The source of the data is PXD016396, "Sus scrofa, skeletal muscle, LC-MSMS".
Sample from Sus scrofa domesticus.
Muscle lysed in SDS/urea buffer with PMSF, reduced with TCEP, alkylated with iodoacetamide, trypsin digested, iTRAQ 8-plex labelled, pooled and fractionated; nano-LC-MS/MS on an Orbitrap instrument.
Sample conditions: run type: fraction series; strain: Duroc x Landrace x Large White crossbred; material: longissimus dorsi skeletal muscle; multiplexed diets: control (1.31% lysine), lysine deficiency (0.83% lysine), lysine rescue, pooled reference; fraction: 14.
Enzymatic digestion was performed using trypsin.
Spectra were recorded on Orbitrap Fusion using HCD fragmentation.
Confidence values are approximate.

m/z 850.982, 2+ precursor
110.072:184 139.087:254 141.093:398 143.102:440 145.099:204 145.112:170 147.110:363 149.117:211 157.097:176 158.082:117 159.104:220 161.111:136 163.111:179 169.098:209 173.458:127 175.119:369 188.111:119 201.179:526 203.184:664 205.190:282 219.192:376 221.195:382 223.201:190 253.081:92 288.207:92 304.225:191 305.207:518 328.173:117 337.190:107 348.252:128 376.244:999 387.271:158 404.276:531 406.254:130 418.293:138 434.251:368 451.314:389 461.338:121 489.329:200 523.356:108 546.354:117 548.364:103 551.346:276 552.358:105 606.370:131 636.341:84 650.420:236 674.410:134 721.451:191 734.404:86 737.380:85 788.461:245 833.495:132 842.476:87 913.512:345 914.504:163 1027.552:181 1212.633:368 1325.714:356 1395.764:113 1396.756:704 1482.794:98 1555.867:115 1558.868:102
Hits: {"[+304.2054]-ALGQNPTQAEVLR": "confident"}
Calculated monoisotopic mass: 1699.9524 Da
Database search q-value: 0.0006
Measured neutral mass: 1699.949 Da
Peak labels:
110.072 184 ?
139.087 254 ?
141.093 398 ?
143.102 440 ?
145.099 204 ?
145.112 170 ?
147.110 363 ?
149.117 211 ?
157.097 176 ?
158.082 117 ?
159.104 220 ?
161.111 136 ?
163.111 179 ?
169.098 209 ?
173.458 127 ?
175.119 369 y1
188.111 119 ?
201.179 526 ?
203.184 664 ?
205.190 282 ?
219.192 376 ?
221.195 382 ?
223.201 190 ?
253.081 92 ?
288.207 92 y2
304.225 191 ?
305.207 518 ?
328.173 117 ?
337.190 107 ?
348.252 128 a1
376.244 999 b1
387.271 158 y3
404.276 531 ?
406.254 130 ?
418.293 138 ?
434.251 368 ?
451.314 389 ?
461.338 121 a2
489.329 200 b2
523.356 108 ?
546.354 117 b3
548.364 103 ?
551.346 276 ?
552.358 105 ?
606.370 131 ?
636.341 84 ?
650.420 236 ?
674.410 134 b4
721.451 191 ?
734.404 86 ?
737.380 85 ?
788.461 245 b5
833.495 132 ?
842.476 87 parent-NH3²⁺
913.512 345 y8
914.504 163 ?
1027.552 181 y9
1212.633 368 y11
1325.714 356 y12
1395.764 113 b11-H2O
1396.756 704 b11-NH3
1482.794 98 ?
1555.867 115 ?
1558.868 102 ?